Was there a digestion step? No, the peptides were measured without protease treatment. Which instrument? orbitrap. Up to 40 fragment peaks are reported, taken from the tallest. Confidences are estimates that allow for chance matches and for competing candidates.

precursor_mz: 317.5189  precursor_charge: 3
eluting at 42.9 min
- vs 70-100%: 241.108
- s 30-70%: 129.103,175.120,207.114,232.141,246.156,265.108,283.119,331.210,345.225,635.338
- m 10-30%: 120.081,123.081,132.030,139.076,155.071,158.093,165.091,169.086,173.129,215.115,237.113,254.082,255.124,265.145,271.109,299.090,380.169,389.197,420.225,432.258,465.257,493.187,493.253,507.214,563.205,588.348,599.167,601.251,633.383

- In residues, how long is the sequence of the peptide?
  9 residues long.

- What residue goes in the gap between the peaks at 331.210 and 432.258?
  Gap 101.048: threonine (T), residue mass 101.048.

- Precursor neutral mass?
  In daltons, 949.535, from (m/z − 1.00728) × 3.

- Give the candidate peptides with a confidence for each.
  SFKGVTVGR
Estimated probability: 99%
Runners-up: none found

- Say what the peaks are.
  m/z 120.081: Imm-F
m/z 158.093: y1-NH3
m/z 175.120: y1
m/z 207.114: a2
m/z 215.115: y2-NH3
m/z 232.141: y2
m/z 331.210: y3
m/z 420.225: b4
m/z 432.258: y4
m/z 588.348: y6

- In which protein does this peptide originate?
  Lysine-specific histone demethylase 2 (KDM1B, Q8NB78), residues 426 to 434.